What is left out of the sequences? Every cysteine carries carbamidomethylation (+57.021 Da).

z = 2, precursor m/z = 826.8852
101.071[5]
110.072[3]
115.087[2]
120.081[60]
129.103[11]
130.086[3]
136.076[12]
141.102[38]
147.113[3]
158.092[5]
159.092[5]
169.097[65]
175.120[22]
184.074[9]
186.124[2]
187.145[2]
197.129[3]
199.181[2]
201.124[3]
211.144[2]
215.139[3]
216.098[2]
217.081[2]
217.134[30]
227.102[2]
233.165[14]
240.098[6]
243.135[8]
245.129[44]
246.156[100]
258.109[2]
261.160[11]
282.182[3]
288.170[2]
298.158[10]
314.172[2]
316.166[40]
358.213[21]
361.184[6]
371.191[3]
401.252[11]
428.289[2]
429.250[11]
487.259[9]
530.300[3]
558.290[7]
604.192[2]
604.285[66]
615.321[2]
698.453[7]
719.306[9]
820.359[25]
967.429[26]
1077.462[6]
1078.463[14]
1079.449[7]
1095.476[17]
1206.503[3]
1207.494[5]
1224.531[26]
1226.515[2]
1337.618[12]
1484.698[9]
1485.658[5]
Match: APFLEQFTDGWDAR
Assignment confidence: near certain
Modifications: none
Explained intensity: 87%
Source protein: Calreticulin (NCU09265, Q7SF45)
Residues: 59-72
Taxon: Neurospora crassa
Neutral mass: 1651.756 Da
Annotation: 175.120 y1, 246.156 y2, 361.184 y3, 604.285 y5, 719.306 y6, 820.359 y7, 967.429 y8, 1095.476 y9, 1224.531 y10, 1337.618 y11, 169.097 b2, 316.166 b3, 429.250 b4, 558.290 b5, 158.092 y1-NH3, 1078.463 y9-NH3, 1207.494 y10-NH3, 298.158 b3-H2O, 141.102 a2, 288.170 a3, 401.252 a4, 530.300 a5, 215.139 int. LE-CO, 217.081 int. TD, 217.134 int. PF-CO, 233.165 int. FL-CO, 240.098 int. EQ-H2O, 243.135 int. LE, 245.129 int. PF, 258.109 int. EQ, 261.160 int. FL, 358.213 int. PFL, 371.191 int. LEQ, 487.259 int. PFLE, 101.071 immonium Q, 120.081 immonium F, 159.092 immonium W

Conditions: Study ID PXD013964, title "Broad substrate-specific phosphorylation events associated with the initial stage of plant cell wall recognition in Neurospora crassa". Sample origin: Neurospora crassa. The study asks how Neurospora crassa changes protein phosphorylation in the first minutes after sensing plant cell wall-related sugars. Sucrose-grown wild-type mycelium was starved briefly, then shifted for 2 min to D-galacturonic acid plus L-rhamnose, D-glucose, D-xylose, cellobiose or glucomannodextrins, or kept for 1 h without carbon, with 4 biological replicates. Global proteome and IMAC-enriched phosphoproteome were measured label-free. The proteins underwent trypsin digestion. These spectra were measured on Q Exactive.